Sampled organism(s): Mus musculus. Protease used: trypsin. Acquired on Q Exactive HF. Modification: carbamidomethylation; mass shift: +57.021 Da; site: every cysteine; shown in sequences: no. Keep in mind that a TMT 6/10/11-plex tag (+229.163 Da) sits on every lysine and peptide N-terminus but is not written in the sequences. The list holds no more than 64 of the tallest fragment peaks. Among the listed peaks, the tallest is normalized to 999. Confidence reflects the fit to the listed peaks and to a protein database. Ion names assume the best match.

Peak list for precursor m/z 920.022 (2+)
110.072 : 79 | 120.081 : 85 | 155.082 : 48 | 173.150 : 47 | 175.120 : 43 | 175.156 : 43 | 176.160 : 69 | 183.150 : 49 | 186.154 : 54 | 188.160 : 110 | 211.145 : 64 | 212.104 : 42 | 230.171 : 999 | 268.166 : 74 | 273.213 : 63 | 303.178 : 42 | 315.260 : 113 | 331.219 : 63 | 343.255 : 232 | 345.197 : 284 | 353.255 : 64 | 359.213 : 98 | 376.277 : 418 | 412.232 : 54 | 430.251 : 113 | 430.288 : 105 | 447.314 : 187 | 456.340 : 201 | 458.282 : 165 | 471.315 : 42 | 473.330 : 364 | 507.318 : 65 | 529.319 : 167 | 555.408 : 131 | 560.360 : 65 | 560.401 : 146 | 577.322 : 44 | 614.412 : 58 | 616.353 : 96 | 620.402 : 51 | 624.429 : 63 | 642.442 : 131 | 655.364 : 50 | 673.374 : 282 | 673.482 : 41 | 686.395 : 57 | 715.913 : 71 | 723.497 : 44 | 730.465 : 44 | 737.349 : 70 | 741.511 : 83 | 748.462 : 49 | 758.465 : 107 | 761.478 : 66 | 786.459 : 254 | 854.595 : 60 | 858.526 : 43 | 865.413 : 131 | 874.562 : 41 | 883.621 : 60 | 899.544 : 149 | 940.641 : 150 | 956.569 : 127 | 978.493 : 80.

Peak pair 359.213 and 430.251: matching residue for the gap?
The gap equals 71.038 and corresponds to alanine (A), which has a residue mass of 71.037.

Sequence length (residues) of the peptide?
The peptide has 11 residues.

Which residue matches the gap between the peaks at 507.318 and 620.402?
Taking the difference yields 113.084, in agreement with leucine or isoleucine (L/I), residue mass 113.084.

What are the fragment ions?
ion	m/z
imm. F	120.081
cleaved tag	230.171
a1	331.219
b1	359.213
y1	376.277
b2	430.251
y2	507.318
b3	577.322
y3	620.402
b4	737.349
y4	748.462
b5	865.413
b6	978.493

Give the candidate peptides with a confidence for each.
* EAFCQLLQLMK 0.99

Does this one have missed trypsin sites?
No, none.